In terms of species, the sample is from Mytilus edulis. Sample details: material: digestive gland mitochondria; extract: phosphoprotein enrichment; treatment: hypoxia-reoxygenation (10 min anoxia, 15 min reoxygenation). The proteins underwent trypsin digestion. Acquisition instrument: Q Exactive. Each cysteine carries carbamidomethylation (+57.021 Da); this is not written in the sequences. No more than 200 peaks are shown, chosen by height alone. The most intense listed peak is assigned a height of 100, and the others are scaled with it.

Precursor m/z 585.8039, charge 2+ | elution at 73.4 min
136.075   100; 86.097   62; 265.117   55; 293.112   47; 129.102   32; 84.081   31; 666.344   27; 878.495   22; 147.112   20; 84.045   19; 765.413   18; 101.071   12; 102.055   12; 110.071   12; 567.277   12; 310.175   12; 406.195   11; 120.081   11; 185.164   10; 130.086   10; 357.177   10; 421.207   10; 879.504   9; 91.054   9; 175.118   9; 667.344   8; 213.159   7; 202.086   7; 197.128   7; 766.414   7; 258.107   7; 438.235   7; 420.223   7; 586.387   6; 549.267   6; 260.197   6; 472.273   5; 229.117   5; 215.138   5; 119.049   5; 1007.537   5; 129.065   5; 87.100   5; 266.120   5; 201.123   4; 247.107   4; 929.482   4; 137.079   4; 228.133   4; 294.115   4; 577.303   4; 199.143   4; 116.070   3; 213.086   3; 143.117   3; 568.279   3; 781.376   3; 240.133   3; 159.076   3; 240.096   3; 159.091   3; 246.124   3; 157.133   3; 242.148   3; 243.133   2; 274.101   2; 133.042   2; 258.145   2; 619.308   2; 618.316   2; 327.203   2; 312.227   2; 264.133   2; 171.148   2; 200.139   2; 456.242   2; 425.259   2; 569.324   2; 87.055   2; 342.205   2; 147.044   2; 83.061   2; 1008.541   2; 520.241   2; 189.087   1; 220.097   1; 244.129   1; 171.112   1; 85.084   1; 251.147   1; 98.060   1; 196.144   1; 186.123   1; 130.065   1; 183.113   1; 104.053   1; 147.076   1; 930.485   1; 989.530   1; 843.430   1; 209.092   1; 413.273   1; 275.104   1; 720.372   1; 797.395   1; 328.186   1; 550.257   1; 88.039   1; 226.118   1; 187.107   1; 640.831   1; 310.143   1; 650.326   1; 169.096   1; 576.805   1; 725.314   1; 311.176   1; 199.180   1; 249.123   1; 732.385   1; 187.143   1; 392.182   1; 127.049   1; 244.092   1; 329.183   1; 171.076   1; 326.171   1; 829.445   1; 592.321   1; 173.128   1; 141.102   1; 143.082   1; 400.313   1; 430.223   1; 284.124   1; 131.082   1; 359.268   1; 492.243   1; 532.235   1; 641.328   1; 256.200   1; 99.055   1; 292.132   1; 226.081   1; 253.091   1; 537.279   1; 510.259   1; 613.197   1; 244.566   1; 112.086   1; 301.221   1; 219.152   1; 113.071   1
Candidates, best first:
- YELVVEQYK (prob. 0.99)
PTMs: none
Elemental formula: C55H83N11O17
Theoretical neutral mass: 1169.5968 Da
Error: -3.1 ppm
Intensity explained: 74%
Backbone bonds with an ion: 8 of 8
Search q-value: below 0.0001
Order not fixed by the main ion series: none
Annotated peaks:
- 84.05: imm. E-18
- 84.08: imm. K-17
- 85.08: imm. K-17 isotope
- 86.10: imm. L/I
- 87.10: imm. L/I isotope
- 101.07: imm. Q
- 102.06: imm. E
- 129.10: y1-18
- 130.09: y1-17
- 136.08: imm. Y
- 137.08: imm. Y isotope
- 147.11: y1
- 171.15: internal-VV-28
- 185.16: internal-LV-28
- 199.14: internal-VV
- 201.12: internal-VE-28
- 213.16: internal-LV
- 215.14: internal-EL-28
- 229.12: internal-VE
- 240.10: internal-EQ-18
- 243.13: internal-EL
- 258.11: internal-EQ
- 265.12: a2
- 266.12: a2 isotope
- 293.11: b2
- 294.12: b2 isotope
- 310.18: y2
- 311.18: y2 isotope
- 312.23: internal-LVV
- 328.19: internal-VVE
- 357.18: internal-VEQ
- 406.20: b3
- 420.22: y3-18
- 421.21: y3-17
- 438.24: y3
- 456.24: internal-VVEQ
- 520.24: internal-VEQY
- 549.27: y4-18
- 567.28: y4
- 568.28: y4 isotope
- 666.34: y5
- 667.34: y5 isotope
- 765.41: y6
- 766.41: y6 isotope
- 878.50: y7
- 879.50: y7 isotope
- 989.53: y8-18
- 1007.54: y8
- 1008.54: y8 isotope